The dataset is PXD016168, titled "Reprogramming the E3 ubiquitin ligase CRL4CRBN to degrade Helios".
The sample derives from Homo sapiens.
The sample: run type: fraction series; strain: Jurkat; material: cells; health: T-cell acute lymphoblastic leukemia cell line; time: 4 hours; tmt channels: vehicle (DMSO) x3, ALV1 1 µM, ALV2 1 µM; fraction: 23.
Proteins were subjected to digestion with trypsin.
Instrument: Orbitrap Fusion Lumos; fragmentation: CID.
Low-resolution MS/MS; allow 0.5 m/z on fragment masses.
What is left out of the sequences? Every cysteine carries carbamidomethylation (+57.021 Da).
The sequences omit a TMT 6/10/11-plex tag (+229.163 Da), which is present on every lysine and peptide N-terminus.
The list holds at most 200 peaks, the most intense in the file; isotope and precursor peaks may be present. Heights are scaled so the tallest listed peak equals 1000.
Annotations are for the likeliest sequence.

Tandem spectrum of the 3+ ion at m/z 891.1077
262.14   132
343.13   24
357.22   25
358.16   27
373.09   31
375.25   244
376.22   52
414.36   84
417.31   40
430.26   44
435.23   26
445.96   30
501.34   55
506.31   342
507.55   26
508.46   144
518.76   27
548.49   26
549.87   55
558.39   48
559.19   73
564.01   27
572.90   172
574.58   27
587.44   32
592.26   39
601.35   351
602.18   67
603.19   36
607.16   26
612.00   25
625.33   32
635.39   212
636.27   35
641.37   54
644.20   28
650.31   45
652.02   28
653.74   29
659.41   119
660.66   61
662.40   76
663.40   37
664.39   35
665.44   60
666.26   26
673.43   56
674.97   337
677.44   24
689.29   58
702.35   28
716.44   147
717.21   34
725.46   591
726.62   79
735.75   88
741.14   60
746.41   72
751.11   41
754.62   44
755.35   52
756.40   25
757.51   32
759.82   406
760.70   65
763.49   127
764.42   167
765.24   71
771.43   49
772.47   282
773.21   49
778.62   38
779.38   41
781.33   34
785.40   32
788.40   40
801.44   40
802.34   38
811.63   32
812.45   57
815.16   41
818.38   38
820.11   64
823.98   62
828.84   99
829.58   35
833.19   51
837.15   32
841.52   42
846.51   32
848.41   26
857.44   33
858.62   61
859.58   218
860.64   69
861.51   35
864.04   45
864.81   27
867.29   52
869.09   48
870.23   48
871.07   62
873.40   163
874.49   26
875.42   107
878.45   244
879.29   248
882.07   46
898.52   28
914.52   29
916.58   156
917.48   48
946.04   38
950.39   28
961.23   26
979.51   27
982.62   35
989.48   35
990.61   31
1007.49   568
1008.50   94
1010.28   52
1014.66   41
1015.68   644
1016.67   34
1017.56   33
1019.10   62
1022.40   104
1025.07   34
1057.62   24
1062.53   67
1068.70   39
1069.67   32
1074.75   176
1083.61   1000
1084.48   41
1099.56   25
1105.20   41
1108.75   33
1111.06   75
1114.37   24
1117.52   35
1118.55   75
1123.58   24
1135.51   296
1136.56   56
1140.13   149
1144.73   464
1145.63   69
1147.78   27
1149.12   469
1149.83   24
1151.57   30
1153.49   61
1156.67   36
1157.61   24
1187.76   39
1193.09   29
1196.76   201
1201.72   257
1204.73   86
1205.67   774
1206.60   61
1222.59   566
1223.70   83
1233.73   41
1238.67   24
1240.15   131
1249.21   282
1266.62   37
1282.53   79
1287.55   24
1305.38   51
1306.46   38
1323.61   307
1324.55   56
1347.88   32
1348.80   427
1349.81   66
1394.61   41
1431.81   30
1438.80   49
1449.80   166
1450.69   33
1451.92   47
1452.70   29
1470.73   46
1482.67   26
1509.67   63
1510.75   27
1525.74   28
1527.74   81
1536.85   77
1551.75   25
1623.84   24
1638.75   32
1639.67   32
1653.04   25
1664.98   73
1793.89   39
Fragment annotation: 262.14 [y2+], 375.25 [y3+], 506.31 [y4+], 635.39 [y5+], 763.49 [y6+], 878.45 [y7+], 1007.49 [y8+], 1135.51 [y9+], 1222.59 [y10+], 1323.61 [y11+], 1470.73 [y12+], 735.75 [y12++], 1527.74 [y13+], 764.42 [y13++], 828.84 [y14++], 414.36 [b2+], 501.34 [b3+], 558.39 [b4+], 659.41 [b5+], 772.47 [b6+], 859.58 [b7+], 916.58 [b8+], 1015.68 [b9+], 508.46 [b9++], 1144.73 [b10+], 572.90 [b10++], 1201.72 [b11+], 601.35 [b11++], 1348.80 [b12+], 674.97 [b12++], 1449.80 [b13+], 725.46 [b13++], 1536.85 [b14+], 1664.98 [b15+], 1793.89 [b16+], 1083.61 [b19++], 1149.12 [b20++], 1205.67 [b21++], 1249.21 [b22++], 989.48 [y8-H2O+], 1117.52 [y9-H2O+], 841.52 [b7-H2O+], 716.44 [b13-H2O++], 759.82 [b14-H2O++], 1074.75 [b19-H2O++], 1140.13 [b20-H2O++], 1196.76 [b21-H2O++], 1240.15 [b22-H2O++], 376.22 [y3+ M+1], 636.27 [y5+ M+1], 860.64 [b7+ M+1], 917.48 [b8+ M+1], 1008.50 [y8+ M+1], 1016.67 [b9+ M+1], 1136.56 [y9+ M+1], 1145.63 [b10+ M+1], 1223.70 [y10+ M+1], 1324.55 [y11+ M+1], 1349.81 [b12+ M+1], 1450.69 [b13+ M+1]
Proposed peptide: ALSGTLSGVEGFTSQEDQEMLSR
ID confidence: 0.99
Modified residues: only the fixed ones
Monoisotopic mass: 2670.3010 Da
Error: +0.1 ppm
Explained intensity: 68%
Bonds covered: 21 of 22
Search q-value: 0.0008
From protein: DNA replication licensing factor MCM5 (MCM5, P33992)
Location: 652-674
Precursor neutral mass: 2670.301 Da